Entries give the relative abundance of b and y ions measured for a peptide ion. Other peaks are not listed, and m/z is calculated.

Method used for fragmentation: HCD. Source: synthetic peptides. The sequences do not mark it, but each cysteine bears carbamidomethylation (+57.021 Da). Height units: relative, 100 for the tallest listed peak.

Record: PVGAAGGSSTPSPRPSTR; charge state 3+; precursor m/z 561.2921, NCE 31
175.119 2 y_1
197.128 11 b_2
254.150 7 b_3
325.187 5 b_4
396.224 2 b_5
543.289 1 y_10++
586.805 2 y_11++
615.315 8 y_12++
643.826 27 y_13++
679.345 29 y_14++
714.863 7 y_15++
743.374 100 y_16++
792.908 18 y_17++

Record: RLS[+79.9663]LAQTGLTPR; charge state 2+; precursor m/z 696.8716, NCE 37
175.119 79 y_1
270.192 70 b_2
272.172 90 y_2
373.219 26 y_3
486.303 10 y_4
543.325 33 y_5
621.312 14 b_5
644.373 36 y_6
749.371 8 b_6
772.431 41 y_7
843.468 89 y_8
907.440 16 b_8
956.552 100 y_9

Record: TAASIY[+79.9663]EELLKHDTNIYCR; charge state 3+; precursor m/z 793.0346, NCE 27
173.092 65 b_2
175.119 5 y_1
244.129 28 b_3
331.161 11 b_4
335.150 3 y_2
498.213 6 y_3
539.740 16 y_8++
603.788 11 y_9++
660.330 8 y_10++
716.872 8 y_11++
725.340 3 y_5
776.358 4 b_13++
781.393 11 y_12++
826.388 9 y_6
845.914 18 y_13++
941.415 12 y_7
967.429 82 y_14++
1023.971 38 y_15++
1067.487 100 y_16++
1078.474 14 y_8
1103.006 91 y_17++
1206.568 5 y_9

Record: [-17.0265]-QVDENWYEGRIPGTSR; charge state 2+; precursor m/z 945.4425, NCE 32
175.119 26 y_1
211.108 3 b_2
262.151 6 y_2
326.135 11 b_3
363.199 3 y_3
420.220 5 y_4
422.243 53 y_8++
455.177 9 b_4
486.765 4 y_9++
517.273 70 y_5
568.296 5 y_10++
569.220 17 b_5
630.357 18 y_6
661.336 12 y_11++
718.357 43 y_12++
755.299 22 b_6
782.879 100 y_13++
840.392 4 y_14++
843.480 6 y_8
918.363 3 b_7
972.522 1 y_9
1260.528 12 b_10
1373.612 9 b_11
1527.686 1 b_13
1715.766 3 b_15

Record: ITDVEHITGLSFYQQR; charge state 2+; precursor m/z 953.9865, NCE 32
175.119 13 y_1
330.166 11 b_3
558.277 7 b_5
594.299 6 y_4
675.352 15 y_11++
695.336 36 b_6
741.368 7 y_5
789.407 6 y_13++
808.420 15 b_7
828.400 23 y_6
897.444 9 y_15++
909.468 7 b_8
941.484 4 y_7
998.505 35 y_8
1099.553 100 y_9
1212.637 40 y_10
1349.696 22 y_11
1478.739 13 y_12

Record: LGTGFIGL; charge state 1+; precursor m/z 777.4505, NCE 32
132.102 2 y_1
171.113 20 b_2
189.123 7 y_2
272.160 24 b_3
302.207 20 y_3
329.182 27 b_4
449.276 4 y_4
476.250 100 b_5
589.334 25 b_6
607.345 3 y_6
646.356 7 b_7

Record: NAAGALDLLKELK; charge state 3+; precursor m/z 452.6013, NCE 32
147.113 44 y_1
186.087 62 b_2
257.124 15 b_3
259.171 3 y_4++
260.197 68 y_2
315.713 5 y_5++
372.255 21 y_6++
385.183 2 b_5
389.239 24 y_3
429.768 25 y_7++
486.310 82 y_8++
517.334 59 y_4
521.829 25 y_9++
550.340 81 y_10++
585.858 50 y_11++
621.377 9 y_12++
630.419 54 y_5
743.503 46 y_6
858.529 100 y_7
971.614 31 y_8
1042.651 7 y_9
1099.672 7 y_10

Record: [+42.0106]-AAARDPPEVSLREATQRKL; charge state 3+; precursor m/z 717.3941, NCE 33
185.092 12 b_2
256.129 5 b_3
260.197 4 y_2
312.659 2 b_6++
412.230 6 b_4
416.298 1 y_3
501.296 2 y_8++
518.757 2 b_10++
527.257 73 b_5
557.838 2 y_9++
624.310 7 b_6
645.404 2 y_5
650.888 27 y_11++
653.349 6 b_12++
716.441 7 y_6
753.389 2 b_14++
763.936 6 y_13++
812.462 100 y_14++
845.484 6 y_7
850.405 24 b_8
867.942 6 b_16++
869.976 4 y_15++
949.474 4 b_9
1036.506 2 b_10

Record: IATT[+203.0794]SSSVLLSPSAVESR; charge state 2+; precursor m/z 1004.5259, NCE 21
175.119 1 y_1
262.151 4 y_2
391.194 7 y_3
490.262 4 y_4
561.299 4 y_5
648.331 3 y_6
745.384 71 y_7
832.416 100 y_8
945.500 32 y_9
950.468 1 b_8
1058.584 36 y_10
1063.552 4 b_9
1157.652 7 y_11
1176.636 7 b_10
1244.684 6 y_12
1263.668 3 b_11
1331.717 5 y_13
1418.749 3 y_14

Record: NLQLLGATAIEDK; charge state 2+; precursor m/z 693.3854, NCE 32
147.113 4 y_1
228.134 32 b_2
262.140 15 y_2
356.193 72 b_3
391.182 18 y_3
469.277 27 b_4
504.266 15 y_4
575.304 15 y_5
582.361 4 b_5
639.382 1 b_6
676.351 20 y_6
747.388 14 y_7
804.410 100 y_8
917.494 71 y_9
1030.578 47 y_10
1158.636 20 y_11

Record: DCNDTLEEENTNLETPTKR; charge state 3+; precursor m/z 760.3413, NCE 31
175.119 60 y_1
276.065 92 b_2
501.314 100 y_4
505.135 25 b_4
530.293 15 y_9++
602.362 67 y_5
606.182 20 b_5
716.357 50 y_12++
731.405 88 y_6
780.879 58 y_13++
837.421 58 y_14++
844.489 48 y_7
887.945 45 y_15++
945.458 36 y_16++
958.532 41 y_8
1002.479 49 y_17++
1173.622 38 y_10
1302.665 21 y_11
1431.707 25 y_12
1560.750 13 y_13

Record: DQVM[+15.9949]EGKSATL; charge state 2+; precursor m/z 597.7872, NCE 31
132.102 15 y_1
233.150 37 y_2
244.093 100 b_2
343.161 17 b_3
476.244 13 y_9++
532.240 10 b_10++
576.335 18 y_6
705.378 24 y_7
852.413 53 y_8
951.482 20 y_9
962.425 10 b_9
1063.472 6 b_10